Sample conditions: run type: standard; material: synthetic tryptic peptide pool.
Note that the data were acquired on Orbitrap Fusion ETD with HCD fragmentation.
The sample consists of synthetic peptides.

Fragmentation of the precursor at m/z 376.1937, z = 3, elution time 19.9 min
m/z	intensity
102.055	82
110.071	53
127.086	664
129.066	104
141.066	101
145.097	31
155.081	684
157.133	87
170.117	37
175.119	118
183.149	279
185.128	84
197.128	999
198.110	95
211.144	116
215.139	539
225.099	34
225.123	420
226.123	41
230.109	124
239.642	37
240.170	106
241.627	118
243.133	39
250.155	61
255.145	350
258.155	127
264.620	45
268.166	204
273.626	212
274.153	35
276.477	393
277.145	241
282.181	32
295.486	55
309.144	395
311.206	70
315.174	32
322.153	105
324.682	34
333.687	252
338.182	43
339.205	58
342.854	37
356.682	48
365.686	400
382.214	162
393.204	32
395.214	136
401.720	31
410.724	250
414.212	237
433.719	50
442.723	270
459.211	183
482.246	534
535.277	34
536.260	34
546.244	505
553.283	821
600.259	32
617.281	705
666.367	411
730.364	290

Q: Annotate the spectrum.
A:
y1+ +R	175.119
y2+ +M(+15.99)	322.153
y3+ +H	459.211
y3++	230.109
y4+ +S	546.244
y4++	273.626
y5+ +A	617.281
y5++	309.144
y6+ +L	730.364
y6++	365.686
y7++ +P	414.212
y7+++	276.477
y8++ +G	442.723
y8+++	295.486
b2+ +EL	243.133
y2-CH4SO+	258.155
y3-CH4SO+	395.214
y3-CH4SO++	198.110
y4-CH4SO+	482.246
y4-CH4SO++	241.627
y4-H2O++	264.620
y5-CH4SO+	553.283
y5-NH3+	600.259
y5-CH4SO++	277.145
y6-CH4SO+	666.367
y6-CH4SO++	333.687
y6-H2O++	356.682
y7-CH4SO++	382.214
y8-CH4SO++	410.724
y8-H2O++	433.719
b2-H2O+	225.123
a1+	102.055
a2+	215.139
int. LGP	268.166
int. PLA	282.181
int. GPLA	339.205
imm. H	110.071
b2-H2O+ M+1	226.123

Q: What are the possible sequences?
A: ELGPLASHM(+15.99)R - 99%